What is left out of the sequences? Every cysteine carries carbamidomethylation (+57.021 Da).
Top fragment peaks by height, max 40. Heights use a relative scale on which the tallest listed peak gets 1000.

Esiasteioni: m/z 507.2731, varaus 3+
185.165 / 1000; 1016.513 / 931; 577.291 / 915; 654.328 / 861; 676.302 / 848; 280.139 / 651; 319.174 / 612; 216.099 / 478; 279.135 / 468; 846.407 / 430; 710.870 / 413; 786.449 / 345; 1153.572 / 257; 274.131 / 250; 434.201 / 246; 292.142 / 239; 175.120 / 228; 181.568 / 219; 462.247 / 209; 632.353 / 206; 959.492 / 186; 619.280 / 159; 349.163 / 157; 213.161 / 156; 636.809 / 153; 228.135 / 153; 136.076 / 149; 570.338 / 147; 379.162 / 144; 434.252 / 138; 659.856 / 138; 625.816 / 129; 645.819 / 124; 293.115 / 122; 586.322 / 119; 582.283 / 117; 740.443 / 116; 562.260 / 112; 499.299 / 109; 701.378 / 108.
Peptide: VIGPHGIK[+42.0106]GGQDGSR (confidence 99%)
Calculated mass: 1518.7903 Da
Precursor error: +4.7 ppm
Share of listed intensity explained: 67%
Source protein: 5-oxoprolinase (OXP1, P28273)
Protein's organism: Saccharomyces cerevisiae
Measured neutral mass: 1518.797 Da
Order not fixed by the main ion series: G13-S14
Labelled peaks:
y1 175.120
a2 185.165
b2 213.161
int(K[+42.0106]G) 228.135
int(GPH) 292.142
y3 319.174
int(GPHG) 349.163
y4 434.201
y5 562.260
y11(2+) 577.291
y6 619.280
y12(2+) 625.816
int(PHGIK[+42.0106]G) 632.353
y13-NH3(2+) 645.819
y13(2+) 654.328
y7 676.302
y14(2+) 710.870
y8 846.407
y9 959.492
y10 1016.513
y11 1153.572

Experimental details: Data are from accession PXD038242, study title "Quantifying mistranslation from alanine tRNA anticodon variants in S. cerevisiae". The sample material stems from Saccharomyces cerevisiae. The sample: material: cells; medium: medium lacking leucine and uracil. Proteins were cut into peptides with trypsin. Fragmentation: HCD; instrument: Orbitrap Eclipse.